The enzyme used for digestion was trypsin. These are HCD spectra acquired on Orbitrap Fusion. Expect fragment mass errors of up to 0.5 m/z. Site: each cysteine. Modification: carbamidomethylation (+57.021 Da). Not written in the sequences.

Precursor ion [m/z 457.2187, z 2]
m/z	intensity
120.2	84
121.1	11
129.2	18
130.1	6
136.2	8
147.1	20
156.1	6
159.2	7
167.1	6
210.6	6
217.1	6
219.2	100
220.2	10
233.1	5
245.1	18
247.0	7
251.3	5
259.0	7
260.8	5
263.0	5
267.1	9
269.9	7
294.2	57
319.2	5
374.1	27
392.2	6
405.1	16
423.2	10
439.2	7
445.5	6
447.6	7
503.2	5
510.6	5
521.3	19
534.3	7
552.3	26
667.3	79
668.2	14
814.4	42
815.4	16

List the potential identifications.
VFDEEFK [99%]

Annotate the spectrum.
[(120.2, "imm F"), (129.2, "y1-18"), (147.1, "y1"), (219.2, "a2"), (247.0, "b2"), (294.2, "y2"), (423.2, "y3"), (534.3, "y4-18"), (552.3, "y4"), (667.3, "y5"), (668.2, "y5 13C"), (814.4, "y6"), (815.4, "y6 13C")]

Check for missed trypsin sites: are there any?
Zero missed sites.

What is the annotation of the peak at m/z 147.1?
Peak m/z 147.1 -> y1: the last residue (K), charge 1+.

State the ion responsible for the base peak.
Assignment for m/z 219.2: a2, i.e. the first 2 residues (VF), charge 1+, minus CO.